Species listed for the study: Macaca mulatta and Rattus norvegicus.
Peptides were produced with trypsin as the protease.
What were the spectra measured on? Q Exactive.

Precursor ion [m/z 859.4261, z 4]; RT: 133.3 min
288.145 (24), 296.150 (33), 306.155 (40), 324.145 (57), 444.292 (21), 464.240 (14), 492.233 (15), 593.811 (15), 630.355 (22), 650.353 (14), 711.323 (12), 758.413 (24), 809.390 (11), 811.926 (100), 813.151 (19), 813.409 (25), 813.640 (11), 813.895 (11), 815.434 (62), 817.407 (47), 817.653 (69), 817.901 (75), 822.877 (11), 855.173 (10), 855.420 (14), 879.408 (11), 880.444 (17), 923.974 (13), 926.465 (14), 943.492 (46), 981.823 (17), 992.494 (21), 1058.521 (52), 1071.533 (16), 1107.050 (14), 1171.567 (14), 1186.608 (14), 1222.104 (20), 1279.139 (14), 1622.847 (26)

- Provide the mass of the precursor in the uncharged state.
  Take the m/z, subtract 1.00728, multiply what remains by 4, and you get 3433.675 Da.

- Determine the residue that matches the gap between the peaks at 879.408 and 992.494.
  The separation is 113.086, consistent with leucine or isoleucine (L/I) at residue mass 113.084.

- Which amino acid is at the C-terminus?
  R, arginine.

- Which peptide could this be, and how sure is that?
  APHWTSAQLTEASAHSHPPEIKDQGGAGEGLVR (0.99)

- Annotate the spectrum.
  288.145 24 b3-H2O
296.150 33 internal HW-CO
306.155 40 b3
324.145 57 internal HW
444.292 21 y4
464.240 14 a4
492.233 15 b4
593.811 15 y12 2+
630.355 22 y6
650.353 14 y13 2+
711.323 12 unassigned
758.413 24 y8
809.390 11 unassigned
811.926 100 y16 2+
813.151 19 unassigned
813.409 25 unassigned
813.640 11 unassigned
813.895 11 unassigned
815.434 62 y9
817.407 47 y31 4+
817.653 69 y31 4+ 13C
817.901 75 y31 4+ 13C2
822.877 11 unassigned
855.173 10 p-NH3 4+
855.420 14 p-NH3 4+ 13C
879.408 11 b8
880.444 17 unassigned
923.974 13 y18 2+
926.465 14 y10-NH3
943.492 46 y10
981.823 17 y29 3+
992.494 21 b9
1058.521 52 y11
1071.533 16 y21 2+
1107.050 14 y22 2+
1171.567 14 y23 2+
1186.608 14 y12
1222.104 20 y24 2+
1279.139 14 unassigned
1622.847 26 y16